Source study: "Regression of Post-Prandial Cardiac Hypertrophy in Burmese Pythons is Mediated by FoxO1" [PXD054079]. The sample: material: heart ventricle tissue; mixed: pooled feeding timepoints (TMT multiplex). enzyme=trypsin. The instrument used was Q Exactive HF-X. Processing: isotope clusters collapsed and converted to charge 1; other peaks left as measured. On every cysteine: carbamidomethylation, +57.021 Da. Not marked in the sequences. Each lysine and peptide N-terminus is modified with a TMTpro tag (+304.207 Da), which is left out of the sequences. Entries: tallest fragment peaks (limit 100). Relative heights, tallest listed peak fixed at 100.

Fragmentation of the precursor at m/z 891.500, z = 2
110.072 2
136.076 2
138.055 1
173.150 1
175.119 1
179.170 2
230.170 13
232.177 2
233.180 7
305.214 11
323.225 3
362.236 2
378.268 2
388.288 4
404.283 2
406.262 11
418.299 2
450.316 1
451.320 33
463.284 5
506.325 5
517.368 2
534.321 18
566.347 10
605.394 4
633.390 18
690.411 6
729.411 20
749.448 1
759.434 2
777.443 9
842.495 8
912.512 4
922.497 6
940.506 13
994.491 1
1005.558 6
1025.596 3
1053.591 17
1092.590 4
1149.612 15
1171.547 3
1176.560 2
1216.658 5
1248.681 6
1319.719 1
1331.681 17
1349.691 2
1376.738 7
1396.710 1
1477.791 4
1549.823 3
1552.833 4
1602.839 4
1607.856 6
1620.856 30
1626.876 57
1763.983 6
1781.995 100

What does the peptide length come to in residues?
It has 11 residues.

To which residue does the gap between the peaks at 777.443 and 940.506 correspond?
Delta = 163.063; match: tyrosine (Y) (residue mass 163.063).

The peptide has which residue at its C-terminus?
Lysine (K)

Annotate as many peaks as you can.
451.320 (y1 +K), 566.347 (y2 +D), 729.411 (y3 +Y), 842.495 (y4 +I), 1005.558 (y5 +Y), 1092.590 (y6 +S), 1149.612 (y7 +G), 1248.681 (y8 +V), 1319.719 (y9 +A), 1376.738 (y10 +G), 406.262 (b1 +T), 463.284 (b2 +G), 534.321 (b3 +A), 633.390 (b4 +V), 690.411 (b5 +G), 777.443 (b6 +S), 940.506 (b7 +Y), 1053.591 (b8 +I), 1216.658 (b9 +Y), 1331.681 (b10 +D), 759.434 (b6-H2O), 922.497 (b7-H2O), 378.268 (a1), 506.325 (a3), 605.394 (a4), 749.448 (a6), 912.512 (a7), 1025.596 (a8), 1781.995 (parent), 136.076 (Imm-Y), 305.214 (tag ion)

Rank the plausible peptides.
TGAVGSYIYDK
Assignment confidence: 99%

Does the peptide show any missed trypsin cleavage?
None present.

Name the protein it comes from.
Cysteine-rich protein 2 (LOC103056750, A0A9F2WFF8), residues 46 to 56.